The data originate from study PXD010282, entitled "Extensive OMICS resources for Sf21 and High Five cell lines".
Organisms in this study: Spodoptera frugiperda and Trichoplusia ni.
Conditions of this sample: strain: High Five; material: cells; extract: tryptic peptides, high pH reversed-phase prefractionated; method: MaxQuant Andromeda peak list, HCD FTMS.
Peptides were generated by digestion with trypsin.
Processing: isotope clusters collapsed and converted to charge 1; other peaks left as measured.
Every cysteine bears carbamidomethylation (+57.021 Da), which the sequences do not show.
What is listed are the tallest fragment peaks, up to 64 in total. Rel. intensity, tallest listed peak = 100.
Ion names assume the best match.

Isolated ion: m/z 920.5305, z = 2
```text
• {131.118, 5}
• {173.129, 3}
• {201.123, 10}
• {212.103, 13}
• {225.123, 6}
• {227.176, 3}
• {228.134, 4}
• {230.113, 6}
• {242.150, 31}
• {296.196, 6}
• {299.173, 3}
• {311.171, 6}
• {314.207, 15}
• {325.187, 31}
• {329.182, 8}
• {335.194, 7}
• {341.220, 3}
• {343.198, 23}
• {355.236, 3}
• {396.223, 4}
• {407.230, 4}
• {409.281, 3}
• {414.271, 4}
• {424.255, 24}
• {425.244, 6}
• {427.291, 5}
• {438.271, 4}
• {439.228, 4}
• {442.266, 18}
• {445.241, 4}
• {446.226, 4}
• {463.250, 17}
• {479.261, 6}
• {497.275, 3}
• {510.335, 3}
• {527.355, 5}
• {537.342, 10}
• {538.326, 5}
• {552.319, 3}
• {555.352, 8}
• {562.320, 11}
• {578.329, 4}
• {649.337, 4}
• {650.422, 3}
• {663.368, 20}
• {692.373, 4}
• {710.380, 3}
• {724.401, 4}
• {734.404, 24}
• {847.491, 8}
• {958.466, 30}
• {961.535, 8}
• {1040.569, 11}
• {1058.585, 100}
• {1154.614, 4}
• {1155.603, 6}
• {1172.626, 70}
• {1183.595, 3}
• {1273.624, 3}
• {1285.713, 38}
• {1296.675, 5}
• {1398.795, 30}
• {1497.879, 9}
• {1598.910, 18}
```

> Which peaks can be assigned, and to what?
{"1058.59": "y10", "1172.63": "y11", "1285.71": "y12", "325.19": "b3-H2O", "242.15": "b2", "1398.80": "y13", "734.40": "y7", "343.20": "b3", "663.37": "y6", "442.27": "b4", "1598.91": "y15", "463.25": "y4", "314.21": "int(TVL)", "212.10": "int(NP)", "1040.57": "y10-H2O", "562.32": "y5", "201.12": "int(TV)", "537.34": "b5-H2O", "1497.88": "y14", "847.49": "y8", "555.35": "b5", "961.54": "y9", "329.18": "int(QTV)", "335.19": "y3", "425.24": "b4-NH3", "1155.60": "y11-NH3", "311.17": "int(QTV-H2O)", "296.20": "int(TVL-H2O)", "225.12": "b2-NH3", "230.11": "int(QT)", "427.29": "int(TVLI)", "527.36": "a5", "538.33": "b5-NH3", "446.23": "y4-NH3", "445.24": "y4-H2O", "414.27": "a4", "439.23": "int(INPN)", "438.27": "int(LINP)", "228.13": "int(IN)", "1154.61": "y11-H2O", "396.22": "int(PNIA)", "173.13": "int(TV-CO)", "299.17": "int(NIA)", "227.18": "int(LI)", "341.22": "int(LIN)", "497.28": "int(PNIAT)", "650.42": "b6-H2O"}

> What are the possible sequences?
  IQTVLINPNIATVQTSK (99%)

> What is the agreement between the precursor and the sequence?
A theoretical m/z of 920.5306 puts the error at -0.1 ppm.

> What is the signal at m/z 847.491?
m/z 847.491 is due to y8, that is, the last 8 residues (IATVQTSK), charge 1+.

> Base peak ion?
m/z 1058.585 is due to y10, that is, the last 10 residues (PNIATVQTSK), charge 1+.